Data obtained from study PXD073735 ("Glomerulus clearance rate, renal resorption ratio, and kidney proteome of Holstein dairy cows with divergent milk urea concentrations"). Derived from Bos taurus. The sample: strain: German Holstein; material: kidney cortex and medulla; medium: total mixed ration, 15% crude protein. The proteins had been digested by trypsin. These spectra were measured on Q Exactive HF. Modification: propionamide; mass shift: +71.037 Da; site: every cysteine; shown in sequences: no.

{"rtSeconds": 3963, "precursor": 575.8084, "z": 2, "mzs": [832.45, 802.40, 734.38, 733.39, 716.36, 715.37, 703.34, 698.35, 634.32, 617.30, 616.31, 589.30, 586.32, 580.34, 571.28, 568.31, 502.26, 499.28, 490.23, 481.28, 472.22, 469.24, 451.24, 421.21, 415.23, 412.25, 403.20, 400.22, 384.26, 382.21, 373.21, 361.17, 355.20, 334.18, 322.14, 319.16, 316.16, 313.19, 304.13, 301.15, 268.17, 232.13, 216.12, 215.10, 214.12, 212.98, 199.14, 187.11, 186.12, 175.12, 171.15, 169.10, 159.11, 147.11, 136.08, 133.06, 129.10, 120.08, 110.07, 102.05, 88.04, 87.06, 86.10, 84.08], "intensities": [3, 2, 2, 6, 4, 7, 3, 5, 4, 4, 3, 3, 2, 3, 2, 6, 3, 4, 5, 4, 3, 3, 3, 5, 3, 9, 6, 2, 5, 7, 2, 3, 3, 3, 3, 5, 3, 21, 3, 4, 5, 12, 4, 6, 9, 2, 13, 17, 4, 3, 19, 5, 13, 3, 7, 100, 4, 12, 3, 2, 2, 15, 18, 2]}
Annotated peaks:
mz,ion
87.06,immonium N
120.08,immonium F
133.06,y1+
159.11,internal VS-CO
169.10,internal VS-H2O
171.15,a2+
187.11,internal VS
199.14,b2+
214.12,y2-H2O+
215.10,y2-NH3+
232.13,y2+
301.15,y3-H2O+
304.13,internal SSF-H2O
313.19,b3+
316.16,internal SFV-H2O
319.16,y3+
322.14,internal SSF
334.18,internal SFV
384.26,a4+
400.22,y4-H2O+
412.25,b4+
421.21,internal VSSF
481.28,b5-H2O+
499.28,b5+
568.31,b6-H2O+
586.32,b6+
634.32,y6-H2O+
715.37,b7-H2O+
716.36,b7-NH3+
733.39,b7+
832.45,b8+
Potential peptides:
#1 VVNVSSFVSVN (99%)
Mods: none; Backbone bonds with an ion: 9 of 10; Measured neutral mass: 1149.602 Da; Peptide ends: one end was not made by the enzyme; Order not shown by the fragments: none